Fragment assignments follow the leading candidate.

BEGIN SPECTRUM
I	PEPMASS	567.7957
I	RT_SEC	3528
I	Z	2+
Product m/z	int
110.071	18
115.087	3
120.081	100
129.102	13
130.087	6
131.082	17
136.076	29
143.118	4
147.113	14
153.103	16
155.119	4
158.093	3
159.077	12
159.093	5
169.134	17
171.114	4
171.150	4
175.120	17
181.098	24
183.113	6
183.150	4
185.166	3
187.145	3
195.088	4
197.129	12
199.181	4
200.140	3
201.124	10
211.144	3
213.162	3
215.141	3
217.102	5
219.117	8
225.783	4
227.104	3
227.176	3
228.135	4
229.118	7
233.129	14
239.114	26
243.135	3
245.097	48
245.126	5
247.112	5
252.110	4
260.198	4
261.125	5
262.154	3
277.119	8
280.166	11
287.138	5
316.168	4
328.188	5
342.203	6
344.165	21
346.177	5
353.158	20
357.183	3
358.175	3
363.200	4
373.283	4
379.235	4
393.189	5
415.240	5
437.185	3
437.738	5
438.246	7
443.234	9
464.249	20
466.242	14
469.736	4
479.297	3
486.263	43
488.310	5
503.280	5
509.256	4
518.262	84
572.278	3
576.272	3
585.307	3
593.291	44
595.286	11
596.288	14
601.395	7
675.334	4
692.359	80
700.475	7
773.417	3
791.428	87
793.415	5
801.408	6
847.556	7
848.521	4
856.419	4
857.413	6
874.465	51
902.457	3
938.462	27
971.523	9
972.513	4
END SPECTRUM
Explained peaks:
y1 +R: 175.120
y2 +S: 262.154
y3 +T: 363.200
y4 +T: 464.249
y5 +E: 593.291
y6 +V: 692.359
y7 +V: 791.428
y8 +M[+15.9949]: 938.462
y8++: 469.736
y9++ +P: 518.262
b2 +VP: 197.129
b3 +M[+15.9949]: 344.165
b4 +V: 443.234
y1-NH3: 158.093
y2-NH3: 245.126
y3-NH3: 346.177
y6-NH3: 675.334
y7-H2O: 773.417
y8-CH4SO: 874.465
y8-CH4SO++: 437.738
y9-CH4SO: 971.523
y9-CH4SO++: 486.263
y9-H2O++: 509.256
b3-CH4SO: 280.166
b4-CH4SO: 379.235
a2: 169.134
a3: 316.168
a4: 415.240
internal-VVE: 328.188
internal-PM[+15.9949]VVE: 572.278
Proposed peptides:
* VPM[+15.9949]VVETTSR	0.99
Formula: C47H83N13O17S | Matched intensity: 48% | Bonds covered: 9 of 9 | Neutral mass: 1133.577 Da | Residues whose order the peaks leave open: none

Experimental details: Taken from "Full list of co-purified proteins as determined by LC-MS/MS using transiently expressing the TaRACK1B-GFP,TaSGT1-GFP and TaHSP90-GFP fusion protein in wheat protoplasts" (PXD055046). The biological material was derived from Triticum aestivum. The sample: material: protoplasts; genotype: transient expression of TaSGT1-GFP; treatment: bait TaSGT1-GFP; time: 16 h after transfection; extract: immunoprecipitation eluate. The proteins had been digested by trypsin. Which fragmentation method? HCD.